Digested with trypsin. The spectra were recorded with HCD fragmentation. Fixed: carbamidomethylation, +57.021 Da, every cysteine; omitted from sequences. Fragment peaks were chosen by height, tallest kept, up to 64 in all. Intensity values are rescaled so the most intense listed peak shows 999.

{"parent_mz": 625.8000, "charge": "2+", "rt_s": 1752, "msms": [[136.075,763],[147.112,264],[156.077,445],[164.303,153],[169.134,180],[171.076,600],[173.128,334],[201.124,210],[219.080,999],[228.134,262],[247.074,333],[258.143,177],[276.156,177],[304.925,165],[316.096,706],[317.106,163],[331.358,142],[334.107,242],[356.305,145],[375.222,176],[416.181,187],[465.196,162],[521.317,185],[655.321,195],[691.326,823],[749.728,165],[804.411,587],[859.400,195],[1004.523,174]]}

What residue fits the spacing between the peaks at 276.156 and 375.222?
Here the gap is 99.066, a match for valine (V) with its residue mass of 99.068.

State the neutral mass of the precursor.
1249.585 Da = 2 × (m/z − 1.00728).

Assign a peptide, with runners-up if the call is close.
{"DMSLISDNVEK": "very high"}

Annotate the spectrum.
147.112 y1, 173.128 int(SL-CO), 201.124 int(SL), 219.080 a2, 247.074 b2, 258.143 y2-H2O, 276.156 y2, 316.096 b3-H2O, 317.106 int(SDN), 334.107 b3, 375.222 y3, 416.181 int(SDNV), 691.326 y6, 804.411 y7, 1004.523 y9

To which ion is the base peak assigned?
Peak at m/z 219.080, assigned a2: the first 2 residues (DM), charge 1+, minus CO.

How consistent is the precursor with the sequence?
Calculated m/z: 625.8003; error: -0.5 ppm.